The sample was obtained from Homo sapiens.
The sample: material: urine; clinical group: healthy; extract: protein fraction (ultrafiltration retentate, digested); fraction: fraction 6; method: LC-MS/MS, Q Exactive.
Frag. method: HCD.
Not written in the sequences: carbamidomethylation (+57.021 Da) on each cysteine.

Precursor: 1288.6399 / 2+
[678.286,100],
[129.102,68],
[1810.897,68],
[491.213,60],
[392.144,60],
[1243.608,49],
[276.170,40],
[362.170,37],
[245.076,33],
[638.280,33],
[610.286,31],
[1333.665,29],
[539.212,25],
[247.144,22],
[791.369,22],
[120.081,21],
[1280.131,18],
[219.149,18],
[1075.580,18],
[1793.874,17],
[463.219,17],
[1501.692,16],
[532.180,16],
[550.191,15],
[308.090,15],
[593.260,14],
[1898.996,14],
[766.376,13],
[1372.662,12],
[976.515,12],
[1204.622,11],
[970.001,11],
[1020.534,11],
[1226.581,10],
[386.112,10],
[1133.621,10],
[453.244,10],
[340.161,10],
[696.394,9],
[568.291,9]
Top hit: VFDEFKPLVEEPQNLIKQNCE (99%)
Modified residues: only the fixed ones | Formula: C115H178N28O37S | Precursor error: +0.9 ppm | Cleavages seen: 13 of 20 | Measured neutral mass: 2575.265 Da
Ion assignments: 308.090 [y2], 550.191 [y4], 678.286 [y5], 791.369 [y6], 1243.608 [y10], 1372.662 [y11], 1501.692 [y12], 1810.897 [y15], 970.001 [y16^2+], 247.144 [b2], 362.170 [b3], 491.213 [b4], 638.280 [b5], 766.376 [b6], 976.515 [b8], 1075.580 [b9], 1204.622 [b10], 1333.665 [b11], 1898.996 [b16], 532.180 [y4-H2O], 1226.581 [y10-NH3], 1793.874 [y15-NH3], 219.149 [a2], 463.219 [a4], 610.286 [a5], 1280.131 [parent-NH3^2+], 245.076 [internal-DE], 276.170 [internal-FK], 340.161 [internal-PQN], 392.144 [internal-FDE], 453.244 [internal-PQNL], 539.212 [internal-FDEF], 120.081 [imm(F)]